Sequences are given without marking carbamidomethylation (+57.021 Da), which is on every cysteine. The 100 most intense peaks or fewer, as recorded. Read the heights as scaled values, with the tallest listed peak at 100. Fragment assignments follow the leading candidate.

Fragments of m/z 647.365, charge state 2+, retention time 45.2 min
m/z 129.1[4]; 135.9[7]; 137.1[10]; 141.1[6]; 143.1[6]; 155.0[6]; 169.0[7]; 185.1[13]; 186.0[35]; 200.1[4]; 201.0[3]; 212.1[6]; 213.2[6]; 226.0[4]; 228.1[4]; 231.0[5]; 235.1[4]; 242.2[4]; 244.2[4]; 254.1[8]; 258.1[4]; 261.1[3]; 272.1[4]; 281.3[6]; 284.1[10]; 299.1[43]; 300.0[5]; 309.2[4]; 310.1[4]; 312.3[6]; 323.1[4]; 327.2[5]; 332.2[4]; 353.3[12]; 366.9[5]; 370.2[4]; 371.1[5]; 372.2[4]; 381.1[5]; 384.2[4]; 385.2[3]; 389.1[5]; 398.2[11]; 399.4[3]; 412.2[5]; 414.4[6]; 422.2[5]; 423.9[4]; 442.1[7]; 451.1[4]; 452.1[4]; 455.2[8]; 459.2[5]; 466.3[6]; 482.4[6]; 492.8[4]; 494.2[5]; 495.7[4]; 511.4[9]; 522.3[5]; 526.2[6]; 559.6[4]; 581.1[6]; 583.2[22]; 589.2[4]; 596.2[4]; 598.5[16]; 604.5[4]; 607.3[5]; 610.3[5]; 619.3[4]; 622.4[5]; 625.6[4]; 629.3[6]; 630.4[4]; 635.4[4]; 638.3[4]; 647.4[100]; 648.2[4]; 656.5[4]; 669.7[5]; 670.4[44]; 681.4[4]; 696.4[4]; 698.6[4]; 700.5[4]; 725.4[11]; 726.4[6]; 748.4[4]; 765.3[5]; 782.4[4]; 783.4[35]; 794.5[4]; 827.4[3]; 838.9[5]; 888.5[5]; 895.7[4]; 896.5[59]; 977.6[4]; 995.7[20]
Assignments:
137.1,y1-H2O+
155.0,y1+
169.0,b2-NH3+
186.0,b2+
212.1,y2+
299.1,b3+
370.2,a4+
381.1,b4-NH3+
398.2,b4+
399.4,b4+ M+1
455.2,y4+
494.2,b5-NH3+
511.4,b5+
526.2,y5+
583.2,y6+
607.3,b6-NH3+
670.4,y7+
783.4,y8+
896.5,y9+
977.6,y10-H2O+
995.7,y10+
Proposed peptides:
* ANLVLLSGANEGK[Label:13C(6)15N(2)] | 0.99
Elemental formula: C49[13C]6H96N14[15N]2O19 | Share of listed intensity explained: 41% | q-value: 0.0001 | Measured neutral mass: 1292.715 Da

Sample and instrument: Taxonomy: Homo sapiens. Experimental condition: strain: HEK293 Flp-In T-REx; material: whole cell lysate; medium: SILAC DMEM high glucose with 10% dialyzed FBS; time: 72 h after siRNA transfection; silac mix: TRABD siRNA versus non-targeting siRNA. Digested with trypsin. These are HCD spectra acquired on Orbitrap Ascend. Expect fragment mass errors of up to 0.5 m/z.